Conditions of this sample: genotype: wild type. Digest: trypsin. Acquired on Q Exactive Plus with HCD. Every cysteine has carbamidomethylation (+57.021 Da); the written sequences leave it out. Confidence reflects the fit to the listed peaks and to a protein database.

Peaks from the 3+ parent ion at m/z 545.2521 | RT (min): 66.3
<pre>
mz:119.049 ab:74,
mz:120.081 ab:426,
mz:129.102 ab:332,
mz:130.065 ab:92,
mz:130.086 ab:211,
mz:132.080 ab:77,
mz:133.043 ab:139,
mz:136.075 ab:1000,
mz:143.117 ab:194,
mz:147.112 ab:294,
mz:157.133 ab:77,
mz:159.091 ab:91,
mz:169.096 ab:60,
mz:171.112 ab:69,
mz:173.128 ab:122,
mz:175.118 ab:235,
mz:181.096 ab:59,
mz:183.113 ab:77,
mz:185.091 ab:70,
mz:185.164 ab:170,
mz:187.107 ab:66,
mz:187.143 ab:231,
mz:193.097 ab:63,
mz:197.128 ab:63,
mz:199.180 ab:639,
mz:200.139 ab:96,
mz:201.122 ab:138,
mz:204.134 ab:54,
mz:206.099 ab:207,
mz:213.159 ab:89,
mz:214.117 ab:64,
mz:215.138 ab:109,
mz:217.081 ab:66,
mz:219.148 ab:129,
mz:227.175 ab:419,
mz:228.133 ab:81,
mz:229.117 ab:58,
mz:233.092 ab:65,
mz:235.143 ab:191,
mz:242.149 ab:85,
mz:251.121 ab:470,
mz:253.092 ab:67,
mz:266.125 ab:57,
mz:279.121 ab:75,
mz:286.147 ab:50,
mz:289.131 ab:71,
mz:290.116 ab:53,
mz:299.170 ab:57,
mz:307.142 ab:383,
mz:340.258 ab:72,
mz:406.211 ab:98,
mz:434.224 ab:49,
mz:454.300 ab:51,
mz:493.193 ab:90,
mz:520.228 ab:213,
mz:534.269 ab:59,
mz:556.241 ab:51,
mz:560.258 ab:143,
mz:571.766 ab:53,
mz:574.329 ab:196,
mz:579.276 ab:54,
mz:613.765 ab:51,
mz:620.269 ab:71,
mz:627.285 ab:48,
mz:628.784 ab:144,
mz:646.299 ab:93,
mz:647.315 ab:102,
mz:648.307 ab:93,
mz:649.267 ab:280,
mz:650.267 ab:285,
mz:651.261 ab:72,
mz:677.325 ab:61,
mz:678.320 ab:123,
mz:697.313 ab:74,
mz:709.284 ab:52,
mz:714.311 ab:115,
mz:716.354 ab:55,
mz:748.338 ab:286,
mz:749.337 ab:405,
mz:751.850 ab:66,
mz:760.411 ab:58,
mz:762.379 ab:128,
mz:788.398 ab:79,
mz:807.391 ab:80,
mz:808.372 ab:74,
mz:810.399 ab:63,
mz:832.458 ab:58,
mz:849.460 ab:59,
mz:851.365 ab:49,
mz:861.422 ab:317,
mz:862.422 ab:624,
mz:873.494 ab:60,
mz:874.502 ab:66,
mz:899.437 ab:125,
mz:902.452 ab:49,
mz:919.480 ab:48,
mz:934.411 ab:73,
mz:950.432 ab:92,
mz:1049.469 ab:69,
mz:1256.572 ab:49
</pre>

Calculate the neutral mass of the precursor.
Computed: 1632.734 Da. Method: (m/z − 1.00728) × 3.

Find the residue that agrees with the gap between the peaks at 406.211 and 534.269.
The gap amounts to 128.058; the matching residue is glutamine (Q) at residue mass 128.059.

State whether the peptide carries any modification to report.
No modifications to list.

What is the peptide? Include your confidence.
1. MFVNNEHDLQVCK (confidence 99%)

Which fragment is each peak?
251.12 -> a2, 120.08 -> Imm-F, 307.14 -> y2, 129.10 -> y1-H2O, 147.11 -> y1, 130.09 -> y1-NH3, 628.78 -> y10++, 133.04 -> Imm-C(cam), 762.38 -> y6, 899.44 -> y7, 678.32 -> y11++, 406.21 -> y3, 620.27 -> y10-NH3++, 289.13 -> y2-H2O, 751.85 -> y12++, 534.27 -> y4, 290.12 -> y2-NH3, 571.77 -> y9++, 1256.57 -> y10